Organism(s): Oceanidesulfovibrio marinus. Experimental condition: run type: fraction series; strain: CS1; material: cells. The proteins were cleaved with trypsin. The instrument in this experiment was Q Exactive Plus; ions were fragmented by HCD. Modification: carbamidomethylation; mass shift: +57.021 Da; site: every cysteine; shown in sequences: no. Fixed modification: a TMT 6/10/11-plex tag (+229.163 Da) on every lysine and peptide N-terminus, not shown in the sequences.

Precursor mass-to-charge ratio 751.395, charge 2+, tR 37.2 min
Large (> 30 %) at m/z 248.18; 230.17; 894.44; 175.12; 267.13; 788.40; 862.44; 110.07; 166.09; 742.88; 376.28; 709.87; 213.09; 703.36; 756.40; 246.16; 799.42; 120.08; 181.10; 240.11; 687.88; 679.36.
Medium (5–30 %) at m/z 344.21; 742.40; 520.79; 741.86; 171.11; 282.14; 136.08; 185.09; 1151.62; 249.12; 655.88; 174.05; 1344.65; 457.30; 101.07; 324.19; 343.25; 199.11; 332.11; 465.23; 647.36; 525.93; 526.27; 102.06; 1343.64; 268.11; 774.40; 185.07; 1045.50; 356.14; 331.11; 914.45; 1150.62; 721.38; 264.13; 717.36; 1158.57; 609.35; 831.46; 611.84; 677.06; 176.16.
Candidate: NLMDIMATHAR (secure, 99%)
Modifications: only the fixed ones; Theoretical neutral mass: 1500.7744 Da; Explained intensity: 25%; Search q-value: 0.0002; Precursor neutral mass: 1500.775 Da; Stretches of unproven order: I5-H9
Peak assignments: 110.07 imm(H), 175.12 y(1), 230.17 whole tag, 246.16 y(2), 344.21 b(1), 457.30 b(2), 703.36 b(4), 742.88 precursor-NH3^2, 799.42 y(7), 914.45 y(8), 1045.50 y(9), 1158.57 y(10)